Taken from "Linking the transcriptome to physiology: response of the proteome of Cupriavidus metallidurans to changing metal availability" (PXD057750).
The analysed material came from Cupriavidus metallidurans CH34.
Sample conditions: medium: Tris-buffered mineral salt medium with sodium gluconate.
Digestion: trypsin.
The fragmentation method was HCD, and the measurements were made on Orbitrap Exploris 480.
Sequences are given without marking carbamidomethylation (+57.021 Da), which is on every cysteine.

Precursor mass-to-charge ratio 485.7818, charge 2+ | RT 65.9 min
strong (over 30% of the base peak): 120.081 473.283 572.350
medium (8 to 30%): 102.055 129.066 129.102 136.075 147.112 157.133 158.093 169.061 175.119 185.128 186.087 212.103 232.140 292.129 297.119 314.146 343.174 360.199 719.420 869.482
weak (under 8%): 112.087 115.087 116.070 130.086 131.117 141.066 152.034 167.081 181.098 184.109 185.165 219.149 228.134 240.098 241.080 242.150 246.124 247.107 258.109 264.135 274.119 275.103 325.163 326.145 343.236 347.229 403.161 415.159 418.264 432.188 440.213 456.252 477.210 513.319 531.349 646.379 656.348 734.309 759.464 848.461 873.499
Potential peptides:
#1 PNIDLASIK: 90%
Molecular formula: C43H75N11O14 | Monoisotopic mass: 969.5495 Da | Share of listed intensity explained: 14% | Cleavages seen: 7 of 8 | Organism: Cupriavidus metallidurans | Neutral mass: 969.549 Da | Specificity: one end was not made by the enzyme
Annotation:
- y(1)-18, 129.102
- y(1)-17, 130.086
- y(1), 147.112
- a(2), 184.109
- b(2), 212.103
- y(3), 347.229
- y(4), 418.264
- b(4), 440.213
- y(5), 531.349
- y(6), 646.379
- y(7), 759.464
- y(8), 873.499